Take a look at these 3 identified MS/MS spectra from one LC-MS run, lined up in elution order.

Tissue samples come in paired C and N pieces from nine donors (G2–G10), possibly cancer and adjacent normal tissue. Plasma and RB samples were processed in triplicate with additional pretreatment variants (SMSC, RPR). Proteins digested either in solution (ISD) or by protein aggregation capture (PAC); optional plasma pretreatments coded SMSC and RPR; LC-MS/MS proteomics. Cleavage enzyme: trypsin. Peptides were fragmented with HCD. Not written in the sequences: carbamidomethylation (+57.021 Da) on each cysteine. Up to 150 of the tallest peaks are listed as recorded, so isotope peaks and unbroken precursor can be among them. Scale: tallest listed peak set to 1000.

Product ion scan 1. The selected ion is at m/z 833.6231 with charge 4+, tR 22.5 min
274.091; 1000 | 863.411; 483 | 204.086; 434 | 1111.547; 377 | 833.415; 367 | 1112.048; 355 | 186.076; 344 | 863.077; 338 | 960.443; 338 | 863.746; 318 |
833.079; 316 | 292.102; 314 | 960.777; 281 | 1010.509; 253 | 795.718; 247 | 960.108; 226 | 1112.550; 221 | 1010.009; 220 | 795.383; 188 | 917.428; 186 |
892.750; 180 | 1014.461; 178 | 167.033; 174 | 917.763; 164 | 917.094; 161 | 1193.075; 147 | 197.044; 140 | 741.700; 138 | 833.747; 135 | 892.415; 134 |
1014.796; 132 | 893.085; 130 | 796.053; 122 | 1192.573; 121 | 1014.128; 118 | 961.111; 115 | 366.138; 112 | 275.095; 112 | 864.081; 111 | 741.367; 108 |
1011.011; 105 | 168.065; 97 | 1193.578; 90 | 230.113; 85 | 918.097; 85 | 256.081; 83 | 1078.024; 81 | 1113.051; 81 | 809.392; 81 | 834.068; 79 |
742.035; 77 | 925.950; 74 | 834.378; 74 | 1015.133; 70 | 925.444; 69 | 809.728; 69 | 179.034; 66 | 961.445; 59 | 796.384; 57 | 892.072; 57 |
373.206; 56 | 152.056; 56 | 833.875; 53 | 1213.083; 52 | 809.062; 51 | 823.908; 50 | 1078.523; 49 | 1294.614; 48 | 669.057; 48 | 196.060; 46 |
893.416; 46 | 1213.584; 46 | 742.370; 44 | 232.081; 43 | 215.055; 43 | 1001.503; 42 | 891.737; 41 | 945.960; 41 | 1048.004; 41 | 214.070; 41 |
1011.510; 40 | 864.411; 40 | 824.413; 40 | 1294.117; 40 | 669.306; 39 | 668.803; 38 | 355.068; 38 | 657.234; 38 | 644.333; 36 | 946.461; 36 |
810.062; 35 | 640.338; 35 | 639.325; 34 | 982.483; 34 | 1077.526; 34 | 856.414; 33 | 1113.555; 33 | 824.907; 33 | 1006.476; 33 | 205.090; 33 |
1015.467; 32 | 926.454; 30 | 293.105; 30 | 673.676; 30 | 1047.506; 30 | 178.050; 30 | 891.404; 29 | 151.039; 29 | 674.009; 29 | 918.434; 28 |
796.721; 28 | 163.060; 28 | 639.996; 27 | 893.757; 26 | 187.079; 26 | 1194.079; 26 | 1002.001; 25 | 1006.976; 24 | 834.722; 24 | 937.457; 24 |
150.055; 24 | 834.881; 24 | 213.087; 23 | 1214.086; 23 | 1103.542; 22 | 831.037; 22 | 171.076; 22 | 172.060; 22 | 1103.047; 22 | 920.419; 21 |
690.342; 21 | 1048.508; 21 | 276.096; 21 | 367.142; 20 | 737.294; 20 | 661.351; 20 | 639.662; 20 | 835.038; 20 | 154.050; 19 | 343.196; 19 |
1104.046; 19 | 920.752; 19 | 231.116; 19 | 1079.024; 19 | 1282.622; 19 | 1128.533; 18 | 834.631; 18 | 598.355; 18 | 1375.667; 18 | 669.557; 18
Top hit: RVPSEAPPTEVPDRDPEK plus O-linked sugar of composition HexNAc2Hex2NeuAc2 (+1312.455 Da), site not determined [0.90]
Explained peaks:
168.065: HexNAc-2H2O
186.076: HexNAc-H2O
187.079: HexNAc-H2O isotope
204.086: HexNAc
205.090: HexNAc isotope
213.087: int PD
274.091: NeuAc-H2O
275.095: NeuAc-H2O isotope
276.096: NeuAc-H2O 2nd isotope
292.102: NeuAc
293.105: NeuAc isotope
366.138: HexHexNAc
367.142: HexHexNAc isotope
373.206: y3
640.338: b6
644.333: y5
657.234: HexHexNAcNeuAc
673.676: Y0³⁺
674.009: Y0³⁺ isotope
690.342: y12²⁺
823.908: b15²⁺
824.413: b15²⁺ isotope
856.414: y7
1010.009: Y0²⁺
1010.509: Y0²⁺ isotope
1011.011: Y0²⁺ 2nd isotope
1011.510: Y0²⁺ 3rd isotope
1047.506: b10-NH3
1048.508: b10-NH3 isotope
1111.547: Y1²⁺
1112.048: Y1²⁺ isotope
1112.550: Y1²⁺ 2nd isotope
1113.051: Y1²⁺ 3rd isotope
1282.622: y11
1375.667: b13

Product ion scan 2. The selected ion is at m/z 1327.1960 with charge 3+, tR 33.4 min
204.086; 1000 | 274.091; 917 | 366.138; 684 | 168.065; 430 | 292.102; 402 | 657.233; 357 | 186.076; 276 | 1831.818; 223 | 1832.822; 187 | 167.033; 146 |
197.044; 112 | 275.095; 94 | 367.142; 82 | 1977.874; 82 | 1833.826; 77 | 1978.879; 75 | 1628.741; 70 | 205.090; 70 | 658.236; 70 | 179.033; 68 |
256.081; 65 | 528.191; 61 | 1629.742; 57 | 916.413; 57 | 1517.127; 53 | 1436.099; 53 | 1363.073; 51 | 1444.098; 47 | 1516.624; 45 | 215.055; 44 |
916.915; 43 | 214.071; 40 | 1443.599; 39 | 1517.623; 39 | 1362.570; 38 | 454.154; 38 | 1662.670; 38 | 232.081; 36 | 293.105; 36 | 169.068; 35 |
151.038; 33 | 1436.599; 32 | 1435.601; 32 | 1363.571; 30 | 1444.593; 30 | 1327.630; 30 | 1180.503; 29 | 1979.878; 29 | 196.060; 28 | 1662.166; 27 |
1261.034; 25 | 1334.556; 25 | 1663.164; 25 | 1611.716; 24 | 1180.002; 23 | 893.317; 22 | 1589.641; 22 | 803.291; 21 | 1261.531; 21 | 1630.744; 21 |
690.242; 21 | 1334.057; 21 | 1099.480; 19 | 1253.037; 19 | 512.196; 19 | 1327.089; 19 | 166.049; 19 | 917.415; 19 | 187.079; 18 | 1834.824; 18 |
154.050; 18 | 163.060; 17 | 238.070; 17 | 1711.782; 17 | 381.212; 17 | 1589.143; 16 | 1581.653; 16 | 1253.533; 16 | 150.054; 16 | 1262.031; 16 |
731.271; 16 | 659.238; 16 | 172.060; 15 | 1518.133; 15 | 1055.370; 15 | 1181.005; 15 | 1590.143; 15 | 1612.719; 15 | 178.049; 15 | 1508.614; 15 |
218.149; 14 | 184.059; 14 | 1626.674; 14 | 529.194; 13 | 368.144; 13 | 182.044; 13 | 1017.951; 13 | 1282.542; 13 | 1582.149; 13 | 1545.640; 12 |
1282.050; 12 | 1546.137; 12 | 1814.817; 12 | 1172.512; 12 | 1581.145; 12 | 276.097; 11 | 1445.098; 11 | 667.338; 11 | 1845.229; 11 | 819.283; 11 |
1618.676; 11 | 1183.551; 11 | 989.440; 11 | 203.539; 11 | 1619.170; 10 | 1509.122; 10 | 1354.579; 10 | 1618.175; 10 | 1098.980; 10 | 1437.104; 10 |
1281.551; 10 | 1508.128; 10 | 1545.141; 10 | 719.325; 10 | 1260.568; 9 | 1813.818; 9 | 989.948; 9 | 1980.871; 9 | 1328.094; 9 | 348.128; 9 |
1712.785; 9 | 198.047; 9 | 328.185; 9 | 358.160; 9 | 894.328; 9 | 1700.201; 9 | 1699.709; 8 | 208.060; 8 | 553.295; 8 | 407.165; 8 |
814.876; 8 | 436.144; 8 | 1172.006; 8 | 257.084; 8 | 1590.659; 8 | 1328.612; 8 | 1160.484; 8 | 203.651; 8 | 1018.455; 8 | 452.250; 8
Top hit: VDLEDFEN(+2350.83)NTAYAK [0.90]
Chemical formula: C161H251N23O92 | Share of listed intensity explained: 73% | Stretches of unproven order: V1-N8, N9-A11, A13-K14
Explained peaks:
168.065: HexNAc-2H2O
169.068: HexNAc-2H2O isotope
186.076: HexNAc-H2O
187.079: HexNAc-H2O isotope
204.086: HexNAc
205.090: HexNAc isotope
218.149: y2
274.091: NeuAc-H2O
275.095: NeuAc-H2O isotope
276.097: NeuAc-H2O 2nd isotope
292.102: NeuAc
293.105: NeuAc isotope
358.160: int DLE
366.138: HexHexNAc
367.142: HexHexNAc isotope
368.144: HexHexNAc 2nd isotope
381.212: y3
512.196: HexHexNAcFuc
528.191: Hex2HexNAc
529.194: Hex2HexNAc isotope
657.233: HexHexNAcNeuAc
658.236: HexHexNAcNeuAc isotope
659.238: HexHexNAcNeuAc 2nd isotope
667.338: y6
916.413: Y1²⁺
916.915: Y1²⁺ isotope
917.415: Y1²⁺ 2nd isotope
989.440: Y1+Fuc²⁺
989.948: Y1+Fuc²⁺ isotope
1017.951: Y2²⁺
1018.455: Y2²⁺ isotope
1180.002: Y4²⁺
1180.503: Y4²⁺ isotope
1181.005: Y4²⁺ 2nd isotope
1261.034: Y5²⁺
1261.531: Y5²⁺ isotope
1262.031: Y5²⁺ 2nd isotope
1628.741: Y0
1629.742: Y0 isotope
1630.744: Y0 2nd isotope
1831.818: Y1
1832.822: Y1 isotope
1833.826: Y1 2nd isotope
1834.824: Y1 3rd isotope
1977.874: Y1+Fuc
1978.879: Y1+Fuc isotope
1979.878: Y1+Fuc 2nd isotope
1980.871: Y1+Fuc 3rd isotope

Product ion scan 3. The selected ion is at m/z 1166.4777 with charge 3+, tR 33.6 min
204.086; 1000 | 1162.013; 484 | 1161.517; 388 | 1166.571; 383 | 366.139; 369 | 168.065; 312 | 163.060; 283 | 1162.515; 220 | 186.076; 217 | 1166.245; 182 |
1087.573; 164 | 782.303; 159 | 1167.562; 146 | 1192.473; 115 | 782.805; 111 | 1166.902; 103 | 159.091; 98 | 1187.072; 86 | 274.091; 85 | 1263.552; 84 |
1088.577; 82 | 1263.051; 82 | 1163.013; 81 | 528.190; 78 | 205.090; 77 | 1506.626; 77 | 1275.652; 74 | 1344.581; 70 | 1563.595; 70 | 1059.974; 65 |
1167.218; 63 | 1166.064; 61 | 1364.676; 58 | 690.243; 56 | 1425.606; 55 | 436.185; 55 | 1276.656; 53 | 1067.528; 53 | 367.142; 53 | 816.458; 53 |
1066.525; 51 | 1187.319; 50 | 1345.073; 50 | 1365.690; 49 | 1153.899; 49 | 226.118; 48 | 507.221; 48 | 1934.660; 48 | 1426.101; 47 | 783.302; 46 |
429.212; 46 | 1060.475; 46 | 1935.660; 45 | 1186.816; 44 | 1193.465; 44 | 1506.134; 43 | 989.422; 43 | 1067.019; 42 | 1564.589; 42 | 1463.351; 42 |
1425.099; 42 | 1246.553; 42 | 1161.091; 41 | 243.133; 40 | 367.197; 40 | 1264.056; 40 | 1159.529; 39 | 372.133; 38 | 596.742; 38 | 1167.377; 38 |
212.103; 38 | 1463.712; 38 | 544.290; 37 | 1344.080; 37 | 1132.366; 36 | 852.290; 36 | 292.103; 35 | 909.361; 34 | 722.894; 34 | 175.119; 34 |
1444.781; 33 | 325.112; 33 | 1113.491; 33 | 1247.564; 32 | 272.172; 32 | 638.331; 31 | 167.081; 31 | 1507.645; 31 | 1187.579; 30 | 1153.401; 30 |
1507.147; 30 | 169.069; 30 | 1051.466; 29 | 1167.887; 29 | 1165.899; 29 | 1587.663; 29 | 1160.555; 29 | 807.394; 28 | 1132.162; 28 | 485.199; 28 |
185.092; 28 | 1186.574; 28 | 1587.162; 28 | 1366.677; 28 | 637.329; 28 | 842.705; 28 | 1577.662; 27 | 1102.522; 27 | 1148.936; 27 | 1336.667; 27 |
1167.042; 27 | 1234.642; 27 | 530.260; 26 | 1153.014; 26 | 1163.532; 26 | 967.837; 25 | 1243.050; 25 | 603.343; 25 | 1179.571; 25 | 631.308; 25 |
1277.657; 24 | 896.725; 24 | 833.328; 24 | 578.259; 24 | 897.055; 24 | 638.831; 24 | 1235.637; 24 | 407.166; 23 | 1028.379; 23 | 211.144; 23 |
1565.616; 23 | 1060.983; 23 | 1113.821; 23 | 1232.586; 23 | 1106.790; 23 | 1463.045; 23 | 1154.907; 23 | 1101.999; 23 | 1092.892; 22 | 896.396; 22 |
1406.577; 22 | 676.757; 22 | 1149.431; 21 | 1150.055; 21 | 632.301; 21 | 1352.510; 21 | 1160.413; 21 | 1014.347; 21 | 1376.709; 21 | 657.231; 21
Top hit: LEWLGNCSGLNDETYGYK plus an N-glycan near 1378 Da; its composition is open [0.90]
Explained peaks:
159.091: immonium W
168.065: HexNAc-2H2O
169.069: HexNAc-2H2O isotope
186.076: HexNAc-H2O
204.086: HexNAc
205.090: HexNAc isotope
243.133: b2
366.139: HexHexNAc
367.142: HexHexNAc isotope
367.197: y3
429.212: b3
528.190: Hex2HexNAc
530.260: y4
631.308: y5
896.396: Y3³⁺
896.725: Y3³⁺ isotope
897.055: Y3³⁺ 2nd isotope
989.422: y8
1059.974: Y0²⁺
1060.475: Y0²⁺ isotope
1060.983: Y0²⁺ 2nd isotope
1113.491: b10-NH3
1159.529: y10
1161.517: Y1²⁺
1162.013: Y1²⁺ isotope
1162.515: Y1²⁺ 2nd isotope
1163.013: Y1²⁺ 3rd isotope
1246.553: y11
1247.564: y11 isotope
1263.051: Y2²⁺
1263.552: Y2²⁺ isotope
1264.056: Y2²⁺ 2nd isotope
1344.080: Y3²⁺
1344.581: Y3²⁺ isotope
1345.073: Y3²⁺ 2nd isotope
1406.577: y12
1425.099: Y4²⁺
1425.606: Y4²⁺ isotope
1426.101: Y4²⁺ 2nd isotope
1506.134: Y5²⁺
1506.626: Y5²⁺ isotope
1577.662: y14